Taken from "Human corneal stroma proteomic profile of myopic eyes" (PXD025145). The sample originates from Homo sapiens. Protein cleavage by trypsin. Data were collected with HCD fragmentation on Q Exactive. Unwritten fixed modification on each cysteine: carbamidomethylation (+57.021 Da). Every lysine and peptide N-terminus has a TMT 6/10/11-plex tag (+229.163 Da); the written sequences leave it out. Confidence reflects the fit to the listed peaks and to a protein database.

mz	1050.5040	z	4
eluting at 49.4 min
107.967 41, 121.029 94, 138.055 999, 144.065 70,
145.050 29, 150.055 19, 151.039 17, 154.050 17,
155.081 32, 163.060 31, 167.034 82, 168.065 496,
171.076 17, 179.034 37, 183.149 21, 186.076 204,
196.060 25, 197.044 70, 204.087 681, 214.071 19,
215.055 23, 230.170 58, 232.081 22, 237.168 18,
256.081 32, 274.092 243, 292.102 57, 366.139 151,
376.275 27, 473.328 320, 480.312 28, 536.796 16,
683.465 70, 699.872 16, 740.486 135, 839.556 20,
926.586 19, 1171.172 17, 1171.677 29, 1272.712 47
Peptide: LHINHNNLTESVGPLPK carrying about 1858 Da of N-glycan of unsettled composition [90%]
Peaks accounted for:
| m/z | ion |
|---|---|
| 138.055 | ox HexNAc fragment |
| 144.065 | ox HexNAc fragment |
| 155.081 | int GP |
| 168.065 | ox HexNAc-2H2O |
| 186.076 | ox HexNAc-H2O |
| 204.087 | ox HexNAc |
| 230.170 | cleaved tag |
| 237.168 | y2²⁺ |
| 366.139 | ox HexHexNAc |
| 376.275 | y1 |
| 473.328 | y2 |
| 480.312 | b2 |
| 536.796 | b7²⁺ |
| 683.465 | y4 |
| 699.872 | b10-NH3²⁺ |
| 740.486 | y5 |
| 839.556 | y6 |
| 926.586 | y7 |
| 1171.172 | Y0²⁺ |
| 1171.677 | Y0²⁺+i |
| 1272.712 | Y1²⁺ |